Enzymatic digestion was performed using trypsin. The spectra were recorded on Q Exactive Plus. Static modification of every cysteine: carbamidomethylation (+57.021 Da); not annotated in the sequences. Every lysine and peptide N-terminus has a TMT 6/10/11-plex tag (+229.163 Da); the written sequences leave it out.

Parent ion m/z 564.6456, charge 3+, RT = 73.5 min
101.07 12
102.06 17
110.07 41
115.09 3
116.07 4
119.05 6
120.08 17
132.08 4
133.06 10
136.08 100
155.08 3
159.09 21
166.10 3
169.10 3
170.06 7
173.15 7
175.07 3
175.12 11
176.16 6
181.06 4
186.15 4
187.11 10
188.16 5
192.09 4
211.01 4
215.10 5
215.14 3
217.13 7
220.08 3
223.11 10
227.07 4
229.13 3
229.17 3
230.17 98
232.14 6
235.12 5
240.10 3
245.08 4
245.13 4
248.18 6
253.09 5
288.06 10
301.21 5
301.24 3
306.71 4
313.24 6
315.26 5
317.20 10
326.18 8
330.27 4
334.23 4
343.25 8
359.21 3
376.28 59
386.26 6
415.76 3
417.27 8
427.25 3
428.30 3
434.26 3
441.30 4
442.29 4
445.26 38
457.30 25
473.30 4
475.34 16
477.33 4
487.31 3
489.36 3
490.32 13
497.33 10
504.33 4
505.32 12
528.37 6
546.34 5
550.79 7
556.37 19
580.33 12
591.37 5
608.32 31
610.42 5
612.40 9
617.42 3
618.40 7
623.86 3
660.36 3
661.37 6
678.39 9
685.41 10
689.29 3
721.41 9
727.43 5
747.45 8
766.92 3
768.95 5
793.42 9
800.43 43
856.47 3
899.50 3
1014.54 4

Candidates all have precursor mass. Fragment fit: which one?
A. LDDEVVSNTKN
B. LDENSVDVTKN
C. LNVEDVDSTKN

C, LNVEDVDSTKN. Matches among the b and y ions: 4 for A, 4 for B and 12 for C.

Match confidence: 99%
Fragment annotation: tag ion at 230.17, b5 at 800.43, b2 at 457.30, b3 at 556.37, imm(E) at 102.06, y2 at 490.32, y1 at 133.06, b4 at 685.41, y4 at 678.39, y5 at 793.42, b1 at 343.25, a3 at 528.37, y4-NH3 at 661.37, y3 at 591.37, a1 at 315.26, y2-NH3 at 473.30, b7 at 1014.54, b6 at 899.50